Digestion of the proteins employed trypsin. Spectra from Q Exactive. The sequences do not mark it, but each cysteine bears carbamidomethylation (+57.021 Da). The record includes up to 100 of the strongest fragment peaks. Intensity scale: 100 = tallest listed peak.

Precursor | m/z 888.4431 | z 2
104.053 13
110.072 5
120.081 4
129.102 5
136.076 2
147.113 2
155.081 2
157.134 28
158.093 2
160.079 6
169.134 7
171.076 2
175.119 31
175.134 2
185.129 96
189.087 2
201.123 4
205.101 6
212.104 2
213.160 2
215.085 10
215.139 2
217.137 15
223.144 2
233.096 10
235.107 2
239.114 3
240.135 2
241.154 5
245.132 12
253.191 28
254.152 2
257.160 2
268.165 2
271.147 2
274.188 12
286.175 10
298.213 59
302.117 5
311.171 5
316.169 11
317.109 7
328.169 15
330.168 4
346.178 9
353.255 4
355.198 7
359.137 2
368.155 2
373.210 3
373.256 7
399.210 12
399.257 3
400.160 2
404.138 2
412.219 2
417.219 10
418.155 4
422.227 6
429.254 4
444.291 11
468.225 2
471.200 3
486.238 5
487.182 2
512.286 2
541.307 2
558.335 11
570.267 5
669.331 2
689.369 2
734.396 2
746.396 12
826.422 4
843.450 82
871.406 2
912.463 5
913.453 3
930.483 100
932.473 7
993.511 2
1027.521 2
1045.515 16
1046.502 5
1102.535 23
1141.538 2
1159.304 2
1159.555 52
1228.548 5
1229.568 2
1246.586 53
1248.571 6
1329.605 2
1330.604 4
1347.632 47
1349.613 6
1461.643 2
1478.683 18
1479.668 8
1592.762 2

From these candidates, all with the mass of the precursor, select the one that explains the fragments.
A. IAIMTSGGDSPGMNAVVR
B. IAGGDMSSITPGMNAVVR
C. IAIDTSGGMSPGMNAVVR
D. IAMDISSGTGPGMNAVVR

(A)

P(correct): 99%
What each peak is:
| m/z | ion |
|---|---|
| 175.119 | y1 |
| 274.188 | y2 |
| 373.256 | y3 |
| 444.291 | y4 |
| 558.335 | y5 |
| 746.396 | y7 |
| 843.450 | y8 |
| 930.483 | y9 |
| 1045.515 | y10 |
| 1102.535 | y11 |
| 1159.555 | y12 |
| 1246.586 | y13 |
| 1347.632 | y14 |
| 1478.683 | y15 |
| 185.129 | b2 |
| 298.213 | b3 |
| 429.254 | b4 |
| 158.093 | y1-NH3 |
| 257.160 | y2-NH3 |
| 541.307 | y5-NH3 |
| 826.422 | y8-NH3 |
| 913.453 | y9-NH3 |
| 1141.538 | y12-H2O |
| 1229.568 | y13-NH3 |
| 1330.604 | y14-NH3 |
| 1461.643 | y15-NH3 |
| 512.286 | b5-H2O |
| 157.134 | a2 |
| 155.081 | int PG |
| 171.076 | int TS-H2O |
| 189.087 | int TS |
| 205.101 | int MT-CO |
| 215.085 | int MT-H2O |
| 217.137 | int IM-CO |
| 233.096 | int MT |
| 245.132 | int IM |
| 316.169 | int AIM |
| 317.109 | int SGGD |
| 328.169 | int IMT-H2O |
| 346.178 | int IMT |
| 417.219 | int AIMT |
| 471.200 | int PGMNA |
| 570.267 | int PGMNAV |
| 104.053 | Imm-M |